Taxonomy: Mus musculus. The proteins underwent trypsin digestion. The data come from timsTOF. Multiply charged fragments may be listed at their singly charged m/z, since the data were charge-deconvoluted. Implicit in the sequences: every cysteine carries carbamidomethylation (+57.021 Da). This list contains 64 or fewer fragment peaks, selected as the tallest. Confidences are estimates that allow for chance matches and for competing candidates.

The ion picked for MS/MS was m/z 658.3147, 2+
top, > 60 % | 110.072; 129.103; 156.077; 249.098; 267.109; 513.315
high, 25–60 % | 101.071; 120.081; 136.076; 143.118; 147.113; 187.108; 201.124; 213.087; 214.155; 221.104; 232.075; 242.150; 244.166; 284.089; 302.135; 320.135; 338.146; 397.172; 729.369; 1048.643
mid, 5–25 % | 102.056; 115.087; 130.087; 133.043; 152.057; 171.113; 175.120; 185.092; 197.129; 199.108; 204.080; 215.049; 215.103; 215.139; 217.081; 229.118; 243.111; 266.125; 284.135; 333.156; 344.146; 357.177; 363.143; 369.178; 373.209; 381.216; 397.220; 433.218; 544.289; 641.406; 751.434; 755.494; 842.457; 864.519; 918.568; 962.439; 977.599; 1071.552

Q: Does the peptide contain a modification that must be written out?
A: No, nothing to report.

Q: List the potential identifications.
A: ACNQLGQFLQH [almost certain, 99%]

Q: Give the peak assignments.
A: imm Q (101.071), imm H (110.072), imm F (120.081), imm C(cam) (133.043), y1 (156.077), a2 (204.080), b2 (232.075), y2-H2O (266.125), y2-NH3 (267.109), y2 (284.135), int GQF (333.156), y3 (397.220), y4 (544.289), y6 (729.369), y7 (842.457)

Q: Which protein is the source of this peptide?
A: AP-2 complex subunit alpha-1 (Ap2a1, P17426), residues 330 to 340 (not unique: other genes encoding it, 1).

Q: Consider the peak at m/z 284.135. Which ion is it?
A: Peak at m/z 284.135, assigned y2: the last 2 residues (QH), charge 1+.

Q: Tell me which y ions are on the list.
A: y1, y2, y3, y4, y6 and y7.

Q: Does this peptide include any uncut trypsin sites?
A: Zero missed sites.